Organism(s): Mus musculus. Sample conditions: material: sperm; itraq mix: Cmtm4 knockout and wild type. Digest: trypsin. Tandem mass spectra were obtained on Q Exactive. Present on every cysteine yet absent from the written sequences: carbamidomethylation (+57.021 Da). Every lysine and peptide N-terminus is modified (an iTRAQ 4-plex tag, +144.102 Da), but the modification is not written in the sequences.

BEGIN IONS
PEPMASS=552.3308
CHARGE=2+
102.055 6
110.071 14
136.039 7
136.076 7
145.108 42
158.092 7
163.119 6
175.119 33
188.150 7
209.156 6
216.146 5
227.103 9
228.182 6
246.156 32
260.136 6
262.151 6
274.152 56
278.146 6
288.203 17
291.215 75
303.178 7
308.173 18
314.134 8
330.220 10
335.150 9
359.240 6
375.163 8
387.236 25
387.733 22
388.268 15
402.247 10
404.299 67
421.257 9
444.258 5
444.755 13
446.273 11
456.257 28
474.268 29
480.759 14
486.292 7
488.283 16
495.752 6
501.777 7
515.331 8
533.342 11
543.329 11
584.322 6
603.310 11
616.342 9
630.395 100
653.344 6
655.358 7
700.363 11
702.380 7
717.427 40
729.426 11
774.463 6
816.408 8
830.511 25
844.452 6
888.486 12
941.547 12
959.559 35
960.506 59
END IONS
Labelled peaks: y1 +K = 291.215, y2 +L = 404.299, y3 +E = 533.342, y4 +P = 630.395, y5 +S = 717.427, y6 +L = 830.511, b1 +E = 274.152, b2 +L = 387.236, b3 +S = 474.268, b5 +PE = 700.363, y3-H2O = 515.331, b3-H2O = 456.257, a1 = 246.156, a2 = 359.240, a3 = 446.273, parent-H2O++ = 543.329, internal-PE = 227.103, internal-SPE = 314.134, Imm-E = 102.055, cleaved tag = 145.108
Likeliest peptide: ELSPELK (0.99)
Mods: only the fixed ones; Residues whose order the peaks leave open: none